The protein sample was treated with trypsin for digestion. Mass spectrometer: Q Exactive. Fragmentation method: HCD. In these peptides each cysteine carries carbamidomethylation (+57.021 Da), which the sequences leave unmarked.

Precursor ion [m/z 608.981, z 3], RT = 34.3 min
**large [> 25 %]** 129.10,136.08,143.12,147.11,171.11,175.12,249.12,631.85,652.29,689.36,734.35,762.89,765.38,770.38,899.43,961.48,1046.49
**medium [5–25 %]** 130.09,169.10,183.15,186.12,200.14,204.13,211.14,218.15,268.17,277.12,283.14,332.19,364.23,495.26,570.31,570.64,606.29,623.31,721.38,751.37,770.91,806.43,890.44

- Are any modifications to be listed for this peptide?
  No, none to report.

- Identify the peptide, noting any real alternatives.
  1) LLHFTYDALQQYNAK, 0.99

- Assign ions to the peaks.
  y1 +K (147.11); y2 +A (218.15); y3 +N (332.19); y4 +Y (495.26); y5 +Q (623.31); y6 +Q (751.37); b3 +LLH (364.23); b7 (890.44); b8 +A (961.48); y1-18 (129.10); y1-17 (130.09); y2-18 (200.14); y5-17 (606.29); y6-17 (734.35); immonium Y (136.08)

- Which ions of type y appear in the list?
  y1, y2, y3, y4, y5 and y6.

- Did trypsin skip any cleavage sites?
  Count: 0.